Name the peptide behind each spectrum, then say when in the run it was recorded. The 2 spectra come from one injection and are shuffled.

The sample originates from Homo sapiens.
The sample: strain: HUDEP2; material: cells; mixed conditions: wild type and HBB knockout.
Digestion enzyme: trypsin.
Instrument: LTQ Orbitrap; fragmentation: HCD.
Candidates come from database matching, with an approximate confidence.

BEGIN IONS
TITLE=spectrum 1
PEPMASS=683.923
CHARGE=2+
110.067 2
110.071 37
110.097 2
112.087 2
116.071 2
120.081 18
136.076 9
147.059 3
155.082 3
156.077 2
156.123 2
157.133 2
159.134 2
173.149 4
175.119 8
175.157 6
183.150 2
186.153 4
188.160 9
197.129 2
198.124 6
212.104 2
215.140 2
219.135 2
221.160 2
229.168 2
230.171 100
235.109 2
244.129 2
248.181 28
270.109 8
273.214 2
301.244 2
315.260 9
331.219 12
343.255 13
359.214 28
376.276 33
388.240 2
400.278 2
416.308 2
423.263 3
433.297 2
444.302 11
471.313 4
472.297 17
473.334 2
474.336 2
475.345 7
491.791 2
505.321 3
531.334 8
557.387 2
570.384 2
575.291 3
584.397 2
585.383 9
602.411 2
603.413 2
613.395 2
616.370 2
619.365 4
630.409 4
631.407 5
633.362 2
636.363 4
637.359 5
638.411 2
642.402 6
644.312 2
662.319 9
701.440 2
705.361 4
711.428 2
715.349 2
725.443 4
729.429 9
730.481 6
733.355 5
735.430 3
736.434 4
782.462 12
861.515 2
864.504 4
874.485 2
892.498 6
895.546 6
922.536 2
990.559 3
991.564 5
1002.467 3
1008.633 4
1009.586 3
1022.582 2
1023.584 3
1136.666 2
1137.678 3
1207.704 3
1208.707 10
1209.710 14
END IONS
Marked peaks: {"y1": 376.276, "y2": 475.345, "y3": 638.411, "y4": 725.443, "y5": 782.462, "y6": 895.546, "y7": 1008.633, "b1": 359.214, "b2": 472.297, "b3": 585.383, "b4": 642.402, "b5": 729.429, "b6": 892.498, "b7": 991.564, "b5-H2O": 711.428, "b6-H2O": 874.485, "a1": 331.219, "a2": 444.302, "a3": 557.387, "a5": 701.440, "a6": 864.504, "imm(Y)": 136.076, "whole tag": 230.171}
ID: [TMT6plex]-ELLGSYVK[TMT6plex]
Certainty: firm
Further peaks fit a co-eluting peptide: [TMT6plex]-LTSVVMEK[TMT6plex] [z=2] - y2 505.321, b3 531.334, y3 636.363, y4 735.430, y7 1022.582
RT (min): 81.2

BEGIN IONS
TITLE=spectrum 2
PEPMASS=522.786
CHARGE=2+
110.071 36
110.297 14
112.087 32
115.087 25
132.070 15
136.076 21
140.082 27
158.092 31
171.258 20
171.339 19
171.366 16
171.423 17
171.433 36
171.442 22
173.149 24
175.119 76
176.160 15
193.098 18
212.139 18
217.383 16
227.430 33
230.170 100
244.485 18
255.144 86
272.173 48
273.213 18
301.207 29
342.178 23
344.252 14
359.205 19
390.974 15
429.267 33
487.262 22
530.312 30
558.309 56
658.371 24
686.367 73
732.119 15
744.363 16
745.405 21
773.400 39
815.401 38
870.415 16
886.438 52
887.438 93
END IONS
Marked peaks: {"y1": 175.119, "y2": 272.173, "y3": 359.205, "y4": 487.262, "y6": 744.363, "b1": 301.207, "b2": 429.267, "b3": 558.309, "b4": 686.367, "b5": 773.400, "y1-NH3": 158.092, "y2-NH3": 255.144, "y3-NH3": 342.178, "a1": 273.213, "a3": 530.312, "a4": 658.371, "a5": 745.405, "imm(R-NH3)": 112.087, "whole tag": 230.170}
ID: [TMT6plex]-AQEQSPR
Certainty: firm
RT (min): 15.0